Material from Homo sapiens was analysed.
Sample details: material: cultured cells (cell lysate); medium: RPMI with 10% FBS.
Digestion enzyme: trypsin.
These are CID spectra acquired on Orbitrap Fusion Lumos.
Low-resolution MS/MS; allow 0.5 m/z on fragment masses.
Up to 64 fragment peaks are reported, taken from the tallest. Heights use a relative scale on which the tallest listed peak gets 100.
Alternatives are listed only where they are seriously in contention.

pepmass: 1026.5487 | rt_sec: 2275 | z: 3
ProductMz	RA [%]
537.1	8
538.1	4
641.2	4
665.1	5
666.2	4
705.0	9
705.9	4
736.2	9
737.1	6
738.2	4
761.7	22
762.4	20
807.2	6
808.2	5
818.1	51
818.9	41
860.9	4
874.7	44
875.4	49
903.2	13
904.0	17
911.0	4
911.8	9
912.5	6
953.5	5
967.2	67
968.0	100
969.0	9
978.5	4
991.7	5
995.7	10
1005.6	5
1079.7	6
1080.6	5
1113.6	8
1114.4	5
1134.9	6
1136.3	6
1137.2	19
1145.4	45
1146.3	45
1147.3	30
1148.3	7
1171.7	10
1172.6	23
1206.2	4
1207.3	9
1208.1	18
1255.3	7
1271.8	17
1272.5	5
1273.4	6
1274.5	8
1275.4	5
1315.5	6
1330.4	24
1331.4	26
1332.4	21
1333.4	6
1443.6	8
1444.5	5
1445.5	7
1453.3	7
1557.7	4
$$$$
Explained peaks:
- y(4)+, 537.1
- y(5)+ +Q, 665.1
- y(6)+ +A, 736.2
- y(7)+ +A, 807.2
- y(10)+ +PQL, 1145.4
- y(11)+ +Q, 1273.4
- y(12)+ +G, 1330.4
- y(13)+ +L, 1443.6
- b(7)+, 978.5
- b(11)++, 705.0
- b(12)++ +L, 761.7
- b(13)++ +L, 818.1
- b(14)++ +L, 874.7
- b(15)++ +G, 903.2
- b(16)++ +Q, 967.2
- b(18)++ +PQ, 1079.7
- b(19)++ +L, 1136.3
- b(20)++ +A, 1171.7
- b(21)++ +A, 1207.3
- y(13)+ 13C, 1444.5
Candidate: (tmt)-TVLHANLAAC(cam)QLLLGQPQLAAQSC(cam)DR (firm, 99%)
Molecular formula: C128[13C]4H222N39[15N]O40S2 | Monoisotopic mass: 3076.6113 Da | Order taken from the database: T1-L7, A8-Q11, P17-Q18, S23-R26